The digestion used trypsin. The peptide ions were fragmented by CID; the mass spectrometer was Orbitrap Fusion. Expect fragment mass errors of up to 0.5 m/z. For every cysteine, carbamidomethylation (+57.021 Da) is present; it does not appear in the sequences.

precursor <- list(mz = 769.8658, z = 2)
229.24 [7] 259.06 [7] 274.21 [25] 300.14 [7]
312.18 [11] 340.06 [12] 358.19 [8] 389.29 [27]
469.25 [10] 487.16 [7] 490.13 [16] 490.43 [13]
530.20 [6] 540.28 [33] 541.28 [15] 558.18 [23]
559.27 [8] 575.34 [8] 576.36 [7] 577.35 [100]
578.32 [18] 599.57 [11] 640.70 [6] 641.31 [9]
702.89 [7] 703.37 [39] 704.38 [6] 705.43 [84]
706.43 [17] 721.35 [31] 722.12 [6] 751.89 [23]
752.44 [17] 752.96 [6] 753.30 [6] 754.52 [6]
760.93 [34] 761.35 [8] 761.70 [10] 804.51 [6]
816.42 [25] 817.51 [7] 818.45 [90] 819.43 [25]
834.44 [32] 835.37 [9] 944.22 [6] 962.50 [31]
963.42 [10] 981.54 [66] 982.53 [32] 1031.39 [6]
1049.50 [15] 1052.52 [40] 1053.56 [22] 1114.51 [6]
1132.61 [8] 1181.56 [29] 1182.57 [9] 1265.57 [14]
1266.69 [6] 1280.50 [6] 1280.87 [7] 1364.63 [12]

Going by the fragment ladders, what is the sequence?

Converting the precursor at m/z 769.8658 (2+) to neutral mass gives 1537.717 Da.

y series, C-terminal end first, starting from the mass of water plus a proton (19.018):
y2 274.21: +255.19 = a mass that would fit R + V
y3 389.29: +115.08 = D
y4 490.43: +101.14 = T
y5 577.35: +86.92 = S
y6 705.43: +128.08 = K/Q
y7 818.45: +113.02 = L/I
y8 981.54: +163.09 = Y
y9 1052.52: +70.98 = A
y10 1181.56: +129.04 = E
The gap from the last y ion to the whole peptide (MH+) is 357.16, which corresponds to a stretch that the mass alone does not identify

b ladder, starting at 1.007 for a proton, read from the N-terminus:
b2 259.06: +258.05 = tentatively E + E
b3 358.19: +99.13 = V
b4 487.16: +128.97 = E
b5 558.18: +71.02 = A
b6 721.35: +163.17 = Y
b7 834.44: +113.09 = L/I
b8 962.50: +128.06 = K/Q
b9 1049.50: +87.00 = S
b11 1265.57: +216.07 = a mass that would fit D + T, or E + S
b12 1364.63: +99.06 = V
MH+ - H2O - last b ion: 156.08 = R

What the steps support is (258.05 Da)VEAYL(K/Q)STDVR; they leave the rest open. L is written for L/I.

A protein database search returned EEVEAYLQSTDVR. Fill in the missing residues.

EE weighs 258.085, for the gap of 258.05.
The peptide's calculated mass is 1537.726 Da.

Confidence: very strong, 99%
Assignments: y2 = 274.21; y3 = 389.29; y4 = 490.43; y5 = 577.35; y6 = 705.43; y7 = 818.45; y8 = 981.54; y9 = 1052.52; y10 = 1181.56; y11^2+ = 641.31; b2 = 259.06; b3 = 358.19; b4 = 487.16; b5 = 558.18; b6 = 721.35; b7 = 834.44; b8 = 962.50; b9 = 1049.50; b11 = 1265.57; b12 = 1364.63; b3-H2O = 340.06; b4-H2O = 469.25; b5-H2O = 540.28; b6-H2O = 703.37; b7-H2O = 816.42; b9-H2O = 1031.39; b10-H2O = 1132.61; a5 = 530.20; p-H2O^2+ = 760.93; b5-H2O 13C = 541.28; y5 13C = 578.32; b6-H2O 13C = 704.38; y6 13C = 706.43; b7-H2O 13C = 817.51; y7 13C = 819.43; b7 13C = 835.37; b8 13C = 963.42; y8 13C = 982.53; y9 13C = 1053.56; y10 13C = 1182.57; b11 13C = 1266.69